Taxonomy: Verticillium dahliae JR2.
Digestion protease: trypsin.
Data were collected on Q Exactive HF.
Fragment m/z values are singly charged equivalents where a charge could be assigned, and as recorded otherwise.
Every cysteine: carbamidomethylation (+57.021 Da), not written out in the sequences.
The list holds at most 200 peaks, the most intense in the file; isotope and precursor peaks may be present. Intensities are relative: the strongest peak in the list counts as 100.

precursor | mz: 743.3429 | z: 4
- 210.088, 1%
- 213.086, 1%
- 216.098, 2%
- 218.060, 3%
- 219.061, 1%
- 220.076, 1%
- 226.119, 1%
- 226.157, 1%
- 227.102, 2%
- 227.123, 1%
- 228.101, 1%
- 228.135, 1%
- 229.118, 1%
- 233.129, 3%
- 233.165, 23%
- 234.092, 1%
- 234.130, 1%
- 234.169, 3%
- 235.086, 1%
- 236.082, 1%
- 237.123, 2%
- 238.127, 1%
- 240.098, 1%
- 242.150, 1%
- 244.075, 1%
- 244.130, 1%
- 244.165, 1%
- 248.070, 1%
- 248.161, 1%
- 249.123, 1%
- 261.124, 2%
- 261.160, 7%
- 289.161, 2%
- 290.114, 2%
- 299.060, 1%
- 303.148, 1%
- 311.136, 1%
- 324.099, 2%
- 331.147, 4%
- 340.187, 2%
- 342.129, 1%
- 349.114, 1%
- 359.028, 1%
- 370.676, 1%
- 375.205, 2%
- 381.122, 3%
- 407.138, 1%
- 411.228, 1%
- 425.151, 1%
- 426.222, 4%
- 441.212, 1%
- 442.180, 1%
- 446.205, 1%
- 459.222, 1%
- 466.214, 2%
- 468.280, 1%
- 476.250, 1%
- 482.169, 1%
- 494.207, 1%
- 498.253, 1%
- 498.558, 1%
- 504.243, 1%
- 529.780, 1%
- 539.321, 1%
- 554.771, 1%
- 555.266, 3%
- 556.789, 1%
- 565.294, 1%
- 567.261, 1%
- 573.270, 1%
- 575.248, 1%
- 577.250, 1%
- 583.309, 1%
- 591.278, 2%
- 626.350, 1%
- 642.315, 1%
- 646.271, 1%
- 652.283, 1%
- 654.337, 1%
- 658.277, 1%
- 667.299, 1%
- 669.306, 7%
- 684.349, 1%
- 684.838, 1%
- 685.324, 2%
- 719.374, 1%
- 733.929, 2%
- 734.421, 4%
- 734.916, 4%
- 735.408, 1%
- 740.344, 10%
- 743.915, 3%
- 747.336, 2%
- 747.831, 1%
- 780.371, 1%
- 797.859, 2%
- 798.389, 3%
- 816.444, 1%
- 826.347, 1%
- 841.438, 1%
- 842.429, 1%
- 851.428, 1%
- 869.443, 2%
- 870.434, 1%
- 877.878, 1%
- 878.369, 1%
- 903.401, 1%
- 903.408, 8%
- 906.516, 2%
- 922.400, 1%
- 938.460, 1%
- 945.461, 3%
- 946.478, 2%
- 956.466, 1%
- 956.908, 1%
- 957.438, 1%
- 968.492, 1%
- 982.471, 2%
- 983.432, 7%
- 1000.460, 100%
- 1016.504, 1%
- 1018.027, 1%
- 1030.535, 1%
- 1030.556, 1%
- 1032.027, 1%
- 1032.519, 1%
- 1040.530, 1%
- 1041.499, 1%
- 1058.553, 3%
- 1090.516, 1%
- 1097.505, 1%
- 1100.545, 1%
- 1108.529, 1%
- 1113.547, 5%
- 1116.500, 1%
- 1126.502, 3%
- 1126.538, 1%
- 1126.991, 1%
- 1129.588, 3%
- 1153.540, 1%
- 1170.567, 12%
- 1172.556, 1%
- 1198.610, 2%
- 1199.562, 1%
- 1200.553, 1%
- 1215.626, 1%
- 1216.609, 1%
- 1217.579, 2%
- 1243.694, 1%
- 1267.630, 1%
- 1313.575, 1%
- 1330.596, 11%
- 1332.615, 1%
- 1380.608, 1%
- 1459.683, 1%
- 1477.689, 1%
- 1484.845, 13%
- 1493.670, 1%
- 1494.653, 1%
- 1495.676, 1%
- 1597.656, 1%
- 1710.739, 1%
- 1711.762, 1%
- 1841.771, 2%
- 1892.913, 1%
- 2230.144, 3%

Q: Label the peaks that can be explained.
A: 1000.460 y8, 233.165 a2, 1170.567 y10, 1330.596 y11, 740.344 y6, 903.408 y7, 669.306 y5, 983.432 y8-NH3, 261.160 b2, 1113.547 y9, 426.222 y3, 381.122 int YCG, 555.266 y4, 218.060 int CG, 1058.553 b9, 1129.588 b10, 234.169 a2 isotope, 1126.502 y19++, 945.461 b8, 233.129 int PY-CO, 1841.771 y15, 747.336 y12++, 289.161 y2, 375.205 b3, 340.187 int PEI, 216.098 int NT, 1198.610 b11-H2O, 797.859 y13++, 324.099 int YC, 227.102 int PE, 591.278 b5, 261.124 int PY, 244.130 int DK, 877.878 y14++, 1313.575 y11-NH3, 747.831 y12++ isotope, 1493.670 y12, 248.070 int SC, 719.374 b6, 494.207 int YCGL, 407.138 int CTY-H2O, 370.676 y6++, 476.250 b4, 565.294 b10++, 468.280 int KPEI, 425.151 int CTY, 956.908 y16++, 459.222 b4-NH3, 529.780 b9++, 1030.556 a9, 446.205 int PYAN, 652.283 y5-NH3, 575.248 int PYANE, 482.169 int TYCG, 498.253 int PEIAS, 228.135 int IN, 556.789 b10-NH3++, 1153.540 y10-NH3, 573.270 b5-H2O, 498.558 y12+++, 1459.683 b13-H2O, 1477.689 b13, 220.076 int SC-CO, 234.130 int PY-CO isotope, 226.157 int KP, 219.061 int CG isotope

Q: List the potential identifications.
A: FINTDKPEIASCTYCGLPYANEHNR
Est. probability: 0.99

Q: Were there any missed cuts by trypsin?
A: No missed sites.

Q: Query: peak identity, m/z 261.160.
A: The ion observed at m/z 261.160 is b2. It represents the first 2 residues (FI), charge 1+.